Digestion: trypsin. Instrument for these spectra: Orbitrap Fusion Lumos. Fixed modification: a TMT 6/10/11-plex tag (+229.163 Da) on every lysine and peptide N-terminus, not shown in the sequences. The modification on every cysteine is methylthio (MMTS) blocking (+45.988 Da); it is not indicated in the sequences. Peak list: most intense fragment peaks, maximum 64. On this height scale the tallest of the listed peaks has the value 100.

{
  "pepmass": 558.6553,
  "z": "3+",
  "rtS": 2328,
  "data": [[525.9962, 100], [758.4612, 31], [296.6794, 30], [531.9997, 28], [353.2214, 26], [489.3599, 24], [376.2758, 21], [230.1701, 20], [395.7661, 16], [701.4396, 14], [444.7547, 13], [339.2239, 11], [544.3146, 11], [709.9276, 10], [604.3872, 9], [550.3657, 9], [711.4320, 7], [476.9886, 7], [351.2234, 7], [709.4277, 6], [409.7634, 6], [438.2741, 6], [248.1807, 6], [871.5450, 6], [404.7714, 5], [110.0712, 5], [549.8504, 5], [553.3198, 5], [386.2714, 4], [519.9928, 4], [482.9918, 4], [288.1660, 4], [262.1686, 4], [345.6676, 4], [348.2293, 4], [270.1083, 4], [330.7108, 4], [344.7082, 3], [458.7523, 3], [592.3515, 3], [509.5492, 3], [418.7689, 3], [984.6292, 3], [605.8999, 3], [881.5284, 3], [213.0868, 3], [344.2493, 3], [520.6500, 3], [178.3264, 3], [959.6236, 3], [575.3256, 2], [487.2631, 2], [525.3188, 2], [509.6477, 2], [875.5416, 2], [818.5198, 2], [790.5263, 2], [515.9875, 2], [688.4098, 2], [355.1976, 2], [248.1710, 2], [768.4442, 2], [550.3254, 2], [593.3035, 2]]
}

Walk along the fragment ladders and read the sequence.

The precursor sits at m/z 558.6553 with charge 3+, so the neutral mass is 1672.944 Da.

In the y series, reading runs from the C-terminus and begins at water plus a proton (19.018):
y1 376.2758: +357.2580 = K(+229.16)
y2 489.3599: +113.0841 = L/I
y3 604.3872: +115.0273 = D
y4 701.4396: +97.0524 = P
y5 758.4612: +57.0216 = G
y6 871.5450: +113.0838 = L/I
y7 984.6292: +113.0842 = L/I
Taking the last y ion from MH+ leaves 689.32 = a stretch of undetermined residues

Together the steps give [689.32 Da]LLGPDLK, with each open stretch written as its mass. L is written for L/I.

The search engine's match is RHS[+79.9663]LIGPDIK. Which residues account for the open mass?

689.32 Da is [+229.1629]-RHS[+79.9663], whose residues add up to 689.321.
Calculated mass 1672.943 Da; observed 1672.944 Da.

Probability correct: 0.99
Explained peaks: 110.0712 is imm(H) | 213.0868 is internal-PD | 230.1701 is tag ion | 262.1686 is b2++ | 270.1083 is internal-GPD | 296.6794 is b3-H3PO4++ | 345.6676 is b3++ | 351.2234 is y4++ | 353.2214 is b4-H3PO4++ | 376.2758 is y1 | 386.2714 is b1 | 409.7634 is b5-H3PO4++ | 438.2741 is b6-H3PO4++ | 458.7523 is b5++ | 487.2631 is b6++ | 489.3599 is y2 | 525.9962 is precursor-H3PO4+++ | 544.3146 is b8-H3PO4++ | 592.3515 is b3-H3PO4 | 593.3035 is b8++ | 604.3872 is y3 | 701.4396 is y4 | 758.4612 is y5 | 818.5198 is b5-H3PO4 | 871.5450 is y6 | 875.5416 is b6-H3PO4 | 984.6292 is y7